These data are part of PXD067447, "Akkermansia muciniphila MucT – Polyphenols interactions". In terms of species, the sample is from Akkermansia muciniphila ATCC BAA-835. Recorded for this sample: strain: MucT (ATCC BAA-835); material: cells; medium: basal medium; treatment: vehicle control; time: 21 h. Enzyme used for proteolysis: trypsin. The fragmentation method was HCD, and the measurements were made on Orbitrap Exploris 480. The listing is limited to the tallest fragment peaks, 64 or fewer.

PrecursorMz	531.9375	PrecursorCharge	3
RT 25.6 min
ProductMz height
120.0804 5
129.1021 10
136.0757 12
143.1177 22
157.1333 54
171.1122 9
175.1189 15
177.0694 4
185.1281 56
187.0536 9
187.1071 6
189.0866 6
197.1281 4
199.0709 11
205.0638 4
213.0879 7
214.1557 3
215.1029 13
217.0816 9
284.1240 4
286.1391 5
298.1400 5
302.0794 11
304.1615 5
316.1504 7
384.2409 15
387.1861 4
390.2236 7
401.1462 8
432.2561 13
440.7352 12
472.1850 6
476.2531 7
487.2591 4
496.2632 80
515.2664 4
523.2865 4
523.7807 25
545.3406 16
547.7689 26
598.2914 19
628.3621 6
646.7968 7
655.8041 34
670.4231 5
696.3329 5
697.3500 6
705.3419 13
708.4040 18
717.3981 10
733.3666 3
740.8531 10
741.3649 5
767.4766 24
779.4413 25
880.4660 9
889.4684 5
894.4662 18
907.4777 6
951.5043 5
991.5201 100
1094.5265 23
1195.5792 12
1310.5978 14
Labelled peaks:
136.0757: imm(Y)
143.1177: int AV-CO
157.1333: a2
171.1122: int AV
175.1189: y1
177.0694: int TC-CO
185.1281: b2
187.0536: int TC-H2O
187.1071: int VD-CO
189.0866: int DT-CO
199.0709: int DT-H2O
205.0638: int TC
213.0879: int PD
215.1029: int VD
217.0816: int DT
284.1240: int PDA
286.1391: int AVD
298.1400: int VDT-H2O
304.1615: y2
316.1504: int VDT
387.1861: int AVDT
390.2236: y6^2
432.2561: y3
487.2591: y8-H2O^2
496.2632: y8^2
545.3406: y4
547.7689: y9^2
598.2914: y10^2
646.7968: y11-H2O^2
655.8041: y11^2
696.3329: y12-H2O^2
705.3419: y12^2
708.4040: y5
740.8531: y13^2
779.4413: y6
894.4662: y7
991.5201: y8
1094.5265: y9
1195.5792: y10
1310.5978: y11
Top hit: IAVDTCPDAYLKER (secure)
Theoretical neutral mass: 1592.7868 Da
Matched intensity: 78%
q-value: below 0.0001
Measured neutral mass: 1592.791 Da